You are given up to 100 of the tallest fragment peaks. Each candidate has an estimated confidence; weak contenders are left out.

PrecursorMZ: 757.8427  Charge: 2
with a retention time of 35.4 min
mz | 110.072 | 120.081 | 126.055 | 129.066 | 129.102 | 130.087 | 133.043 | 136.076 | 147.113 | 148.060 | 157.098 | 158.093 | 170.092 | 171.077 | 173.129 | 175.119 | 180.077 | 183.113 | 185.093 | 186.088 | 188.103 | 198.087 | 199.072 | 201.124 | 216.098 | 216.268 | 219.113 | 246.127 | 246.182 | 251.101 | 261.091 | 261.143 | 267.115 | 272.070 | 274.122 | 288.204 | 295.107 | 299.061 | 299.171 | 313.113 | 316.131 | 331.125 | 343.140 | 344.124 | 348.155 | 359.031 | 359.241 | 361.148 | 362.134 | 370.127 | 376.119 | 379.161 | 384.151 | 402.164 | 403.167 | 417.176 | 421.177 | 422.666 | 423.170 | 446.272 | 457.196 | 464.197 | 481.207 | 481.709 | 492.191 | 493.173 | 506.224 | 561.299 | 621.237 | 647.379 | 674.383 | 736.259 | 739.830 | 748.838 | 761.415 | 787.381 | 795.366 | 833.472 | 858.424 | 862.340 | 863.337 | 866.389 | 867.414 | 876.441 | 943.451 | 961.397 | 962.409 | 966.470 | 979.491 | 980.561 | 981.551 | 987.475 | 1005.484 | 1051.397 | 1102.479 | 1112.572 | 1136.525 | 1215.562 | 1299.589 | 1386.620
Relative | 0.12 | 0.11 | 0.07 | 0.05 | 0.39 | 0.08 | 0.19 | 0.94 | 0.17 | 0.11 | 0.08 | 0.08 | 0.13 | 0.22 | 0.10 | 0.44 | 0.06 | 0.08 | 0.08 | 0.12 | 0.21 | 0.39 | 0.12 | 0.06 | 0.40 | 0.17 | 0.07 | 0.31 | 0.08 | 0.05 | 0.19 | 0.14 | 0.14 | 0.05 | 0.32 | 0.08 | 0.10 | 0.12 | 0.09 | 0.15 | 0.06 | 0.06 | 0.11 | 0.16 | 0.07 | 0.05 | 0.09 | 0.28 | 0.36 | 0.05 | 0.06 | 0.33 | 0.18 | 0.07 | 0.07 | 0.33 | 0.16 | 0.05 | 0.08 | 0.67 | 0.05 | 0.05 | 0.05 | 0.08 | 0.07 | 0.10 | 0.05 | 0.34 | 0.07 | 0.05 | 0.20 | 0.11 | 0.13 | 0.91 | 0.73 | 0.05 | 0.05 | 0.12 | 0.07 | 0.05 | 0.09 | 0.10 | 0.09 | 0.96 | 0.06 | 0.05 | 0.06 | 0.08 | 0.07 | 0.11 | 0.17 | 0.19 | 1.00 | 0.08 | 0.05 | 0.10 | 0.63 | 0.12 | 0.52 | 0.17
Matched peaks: immonium Y = 136.076; y1-NH3 = 158.093; int. SL-CO = 173.129; y1 = 175.119; int. SL-H2O = 183.113; a2 = 188.103; b2-H2O = 198.087; b2-NH3 = 199.072; int. SL = 201.124; b2 = 216.098; int. SY = 251.101; int. ME = 261.091; y2 = 288.204; y3 = 359.241; b3-H2O = 361.148; b3-NH3 = 362.134; int. MED = 376.119; b3 = 379.161; y4 = 446.272; b4-H2O = 492.191; b4-NH3 = 493.173; y5 = 561.299; b5-H2O = 621.237; y6 = 674.383; b6-H2O = 736.259; precursor-H2O²⁺ = 748.838; y7 = 761.415; y8-H2O = 858.424; y8 = 876.441; y9-H2O = 987.475; y9 = 1005.484; b9-H2O = 1051.397; y10 = 1136.525; y11 = 1299.589; y12 = 1386.620
Proposed sequence: QSYMEDSLDSAIR - confident, 99%
Elemental formula: C62H99N17O25S | Calculated monoisotopic mass: 1513.6719 Da | Precursor mass error: -0.7 ppm | Matched intensity: 61% | Backbone bonds with an ion: 12 of 12

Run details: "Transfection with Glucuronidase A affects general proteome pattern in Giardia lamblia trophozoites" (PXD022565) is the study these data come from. Sampled organism(s): Giardia duodenalis assemblage B. The enzyme used for digestion was trypsin. These are HCD spectra acquired on Q Exactive HF.